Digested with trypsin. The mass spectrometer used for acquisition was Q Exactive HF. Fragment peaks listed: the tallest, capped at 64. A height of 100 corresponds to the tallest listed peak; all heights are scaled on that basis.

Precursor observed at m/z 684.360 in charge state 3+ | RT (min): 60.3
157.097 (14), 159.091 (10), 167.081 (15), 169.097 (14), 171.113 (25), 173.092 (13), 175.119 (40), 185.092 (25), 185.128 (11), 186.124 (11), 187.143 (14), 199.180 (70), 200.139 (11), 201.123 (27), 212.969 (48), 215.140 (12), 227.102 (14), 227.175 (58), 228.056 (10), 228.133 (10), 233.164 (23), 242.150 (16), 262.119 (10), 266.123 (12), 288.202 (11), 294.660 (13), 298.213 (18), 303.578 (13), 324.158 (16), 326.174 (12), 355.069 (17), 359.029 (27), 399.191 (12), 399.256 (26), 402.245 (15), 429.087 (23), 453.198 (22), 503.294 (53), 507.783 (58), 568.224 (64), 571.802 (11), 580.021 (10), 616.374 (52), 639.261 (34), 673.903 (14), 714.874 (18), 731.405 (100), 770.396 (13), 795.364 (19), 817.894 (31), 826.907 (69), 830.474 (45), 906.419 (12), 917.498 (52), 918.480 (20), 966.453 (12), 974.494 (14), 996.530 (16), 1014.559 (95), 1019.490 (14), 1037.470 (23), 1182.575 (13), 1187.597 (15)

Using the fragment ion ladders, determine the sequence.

For the precursor at m/z 684.360 in charge state 3+, the neutral mass is 2050.058 Da.

y ions: C-terminus first, starting mass water plus a proton (19.018):
y1 175.119: +156.101 = R
y2 288.202: +113.083 = L/I
y3 402.245: +114.043 = N
y4 503.294: +101.049 = T
y5 616.374: +113.080 = L/I
y6 731.405: +115.031 = D
y7 830.474: +99.069 = V
y8 917.498: +87.024 = S
y9 1014.559: +97.061 = P
Step from the last y ion to MH+: 1036.51 = a gap, not read here

The b-ion series, read from the N-terminus, with a start of 1.007 (one proton):
b2 227.175: +226.168 = a mass that would fit L/I + L/I
b3 298.213: +71.038 = A
b4 399.256: +101.043 = T

Between the cleavages of b 399.256 and y 1014.559, by the precursor mass: 638.26 = a gap, not read here

That gives <226.168>AT<638.26>PSVDLTNLR; these steps do not settle the rest. Any L could be I.

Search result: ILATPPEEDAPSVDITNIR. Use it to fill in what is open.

- IL: calculated 226.168, observed 226.168
- PPEEDA: calculated 638.255, observed 638.26
The peptide's calculated mass is 2050.058 Da.

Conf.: 0.99
Fragment assignments:
| m/z | ion |
|---|---|
| 157.10 | int. PS-CO |
| 167.08 | int. PS-H2O |
| 169.10 | int. AP |
| 173.09 | int. AT |
| 175.12 | y1 |
| 185.09 | int. PS |
| 185.13 | int. LA |
| 187.14 | int. IT-CO |
| 199.18 | a2 |
| 200.14 | int. NI-CO |
| 215.14 | int. IT |
| 227.10 | int. PE |
| 227.18 | b2 |
| 228.13 | int. NI |
| 288.20 | y2 |
| 298.21 | b3 |
| 324.16 | int. PPE |
| 399.26 | b4 |
| 402.25 | y3 |
| 453.20 | int. PPEE |
| 503.29 | y4 |
| 507.78 | y9++ |
| 568.22 | int. PPEED |
| 616.37 | y5 |
| 639.26 | int. PPEEDA |
| 731.41 | y6 |
| 817.89 | y15-H2O++ |
| 826.91 | y15++ |
| 830.47 | y7 |
| 917.50 | y8 |
| 1014.56 | y9 |
| 1019.49 | b10-H2O |